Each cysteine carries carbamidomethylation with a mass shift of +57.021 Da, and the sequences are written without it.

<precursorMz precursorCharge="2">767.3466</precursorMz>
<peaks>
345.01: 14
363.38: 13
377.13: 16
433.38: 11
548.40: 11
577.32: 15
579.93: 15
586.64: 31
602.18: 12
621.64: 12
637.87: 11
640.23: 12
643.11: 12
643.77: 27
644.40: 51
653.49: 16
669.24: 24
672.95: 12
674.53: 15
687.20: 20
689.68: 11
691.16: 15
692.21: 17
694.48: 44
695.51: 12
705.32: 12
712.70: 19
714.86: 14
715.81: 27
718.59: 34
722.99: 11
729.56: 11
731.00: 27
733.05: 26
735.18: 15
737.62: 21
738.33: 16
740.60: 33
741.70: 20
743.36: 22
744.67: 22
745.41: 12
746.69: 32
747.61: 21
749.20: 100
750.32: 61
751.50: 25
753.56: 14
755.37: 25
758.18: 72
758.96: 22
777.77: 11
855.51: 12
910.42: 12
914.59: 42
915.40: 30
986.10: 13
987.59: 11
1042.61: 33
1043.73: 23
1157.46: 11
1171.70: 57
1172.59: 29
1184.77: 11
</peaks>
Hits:
- CSN[+0.9840]EKGYFAVTEK 0.95
Mass error: -2.0 ppm | Intensity explained: 30% | Backbone bonds with an ion: 6 of 12 | Protein match: Protein flightless-1 homolog (Flii, Q9JJ28)
Peak labels: b(3)+ = 363.38, y(3)+ = 377.13, y(10)++ = 586.64, b(5)-H2O+ = 602.18, y(6)+ = 694.48, y(6)+ isotope = 695.51, precursor-H2O++ = 758.18, y(8)+ = 914.59, y(8)+ isotope = 915.40, b(8)+ = 987.59, y(9)+ = 1042.61, y(9)+ isotope = 1043.73, b(10)+ = 1157.46, y(10)+ = 1171.70, y(10)+ isotope = 1172.59

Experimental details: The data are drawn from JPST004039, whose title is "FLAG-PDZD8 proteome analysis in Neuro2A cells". Sample origin: Mus musculus. The study identifies proteins that associate with PDZD8 in mouse Neuro2A cells. FLAG-PDZD8 complexes were immunopurified from cells stably expressing FLAG-PDZD8 or a control vector, separated by SDS-PAGE and analysed by shotgun proteomics, with proteins found in the control subtracted. Recorded for this sample: strain: Neuro2A; material: cells; extract: anti-FLAG immunoprecipitate. Proteolysis was carried out with trypsin. Data acquired on LTQ Orbitrap. The fragment scans are low resolution (about ±0.5 m/z).